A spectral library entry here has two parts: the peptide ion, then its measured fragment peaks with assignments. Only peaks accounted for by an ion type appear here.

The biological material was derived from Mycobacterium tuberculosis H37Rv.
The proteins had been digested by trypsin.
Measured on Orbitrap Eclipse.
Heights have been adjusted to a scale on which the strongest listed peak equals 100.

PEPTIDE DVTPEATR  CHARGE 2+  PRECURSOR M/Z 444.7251
158.092:3.0 <y1-NH3>
171.113:3.1 <int(TP-CO)>
175.119:14.1 <y1>
181.097:1.4 <int(TP-H2O)>
187.108:97.5 <a2>
199.108:6.2 <int(TP)>
201.124:1.4 <int(VT)>
215.103:22.7 <b2>
227.103:4.8 <int(PE)>
259.141:2.6 <y2-NH3>
276.167:2.3 <y2>
278.148:1.9 <y5-H2O++>
287.154:48.5 <y5++>
298.141:4.7 <b3-H2O>
316.151:5.7 <b3>
328.673:3.5 <y6-H2O++>
330.178:2.1 <y3-NH3>
337.677:6.3 <y6++>
347.204:24.5 <y3>
399.188:2.2 <int(TPEA)>
435.718:1.4 <p-H2O++>
458.236:2.9 <y4-H2O>
476.247:27.4 <y4>
555.289:2.8 <y5-H2O>
556.276:5.5 <y5-NH3>
573.299:100.0 <y5>
656.335:1.9 <y6-H2O>
657.326:2.3 <y6-NH3>
674.346:36.8 <y6>
Estimated confidence: very strong, 99%

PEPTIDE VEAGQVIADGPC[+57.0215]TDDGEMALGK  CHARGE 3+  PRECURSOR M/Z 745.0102
129.102:56.5 <y1-H2O>
130.086:33.0 <y1-NH3>
147.113:28.5 <y1>
186.124:54.6 <y2-H2O>
201.123:56.7 <a2>
204.134:100.0 <y2>
229.119:52.1 <b2>
300.155:46.0 <b3>
317.220:62.2 <y3>
339.169:26.5 <b4-H2O>
388.256:41.4 <y4>
485.239:76.3 <b5>
519.290:30.1 <y5>
584.305:60.5 <b6>
630.329:39.2 <y6-H2O>
935.424:84.8 <y9>
1036.465:81.6 <y10>
Estimated confidence: very strong, 99%

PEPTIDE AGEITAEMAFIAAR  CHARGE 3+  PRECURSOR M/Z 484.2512
120.081:97.0 <immonium F>
175.119:95.9 <y1>
246.155:19.5 <y2>
258.108:22.5 <b3>
317.194:64.6 <y3>
371.192:32.8 <b4>
430.277:75.8 <y4>
577.344:100.0 <y5>
648.385:65.2 <y6>
672.323:20.3 <b7>
779.422:29.5 <y7>
Estimated confidence: very strong, 99%

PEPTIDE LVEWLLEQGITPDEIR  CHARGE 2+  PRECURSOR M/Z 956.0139
175.119:100.0 <y1>
185.165:69.6 <a2>
213.160:48.9 <b2>
528.287:33.6 <b4>
629.325:50.5 <y5>
730.378:64.4 <y6>
900.481:74.8 <y8>
1011.520:49.3 <y9-NH3>
1028.538:44.8 <y9>
1157.580:83.0 <y10>
1270.663:85.0 <y11>
Estimated confidence: very strong, 99%

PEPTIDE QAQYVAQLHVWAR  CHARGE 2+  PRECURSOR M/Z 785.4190
175.119:52.8 <y1>
200.103:19.5 <b2>
246.156:19.4 <y2>
311.136:46.5 <b3-NH3>
328.162:26.8 <b3>
432.234:23.3 <y3>
455.257:16.6 <y7++>
531.307:23.0 <y4>
668.366:30.8 <y5>
776.413:20.3 <p-H2O++>
781.448:19.9 <y6>
909.506:32.5 <y7>
980.544:100.0 <y8>
1079.610:48.0 <y9>
1242.679:37.8 <y10>
1243.678:44.5 <y10 isotope>
Estimated confidence: very strong, 99%